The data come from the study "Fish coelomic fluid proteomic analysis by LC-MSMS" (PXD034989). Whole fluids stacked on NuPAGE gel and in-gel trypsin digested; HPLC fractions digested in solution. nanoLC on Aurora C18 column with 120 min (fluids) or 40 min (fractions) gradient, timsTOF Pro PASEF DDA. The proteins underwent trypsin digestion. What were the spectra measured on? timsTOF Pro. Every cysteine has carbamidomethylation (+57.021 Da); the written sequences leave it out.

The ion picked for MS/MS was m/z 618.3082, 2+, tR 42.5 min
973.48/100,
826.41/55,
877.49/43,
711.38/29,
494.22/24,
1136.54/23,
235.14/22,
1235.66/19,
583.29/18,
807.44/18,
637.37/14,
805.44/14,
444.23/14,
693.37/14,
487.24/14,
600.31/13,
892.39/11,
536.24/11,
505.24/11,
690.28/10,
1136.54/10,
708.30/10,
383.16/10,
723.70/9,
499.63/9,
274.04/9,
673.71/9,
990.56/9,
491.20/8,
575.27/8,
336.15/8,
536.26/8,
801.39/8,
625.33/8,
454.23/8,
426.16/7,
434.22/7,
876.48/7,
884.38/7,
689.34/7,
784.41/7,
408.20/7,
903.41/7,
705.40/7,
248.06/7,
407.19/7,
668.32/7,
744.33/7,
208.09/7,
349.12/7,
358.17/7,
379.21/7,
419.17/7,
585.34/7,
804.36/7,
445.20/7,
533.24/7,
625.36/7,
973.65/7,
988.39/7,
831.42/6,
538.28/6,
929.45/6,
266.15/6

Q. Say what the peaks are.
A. y_7 973.48 | y_6 826.41 | y_5 711.38 | internal DKYS 494.22 | y_8 1136.54 | y_4 583.29 | y_5-18 693.37 | y_7^2 487.24

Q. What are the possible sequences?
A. VYFDKYSWK
Probability correct: 99%

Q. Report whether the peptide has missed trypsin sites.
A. No cut occurred after K5, so the count is 1.

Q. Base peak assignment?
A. The signal at m/z 973.48 is annotated y_7: the last 7 residues (FDKYSWK), charge 1+.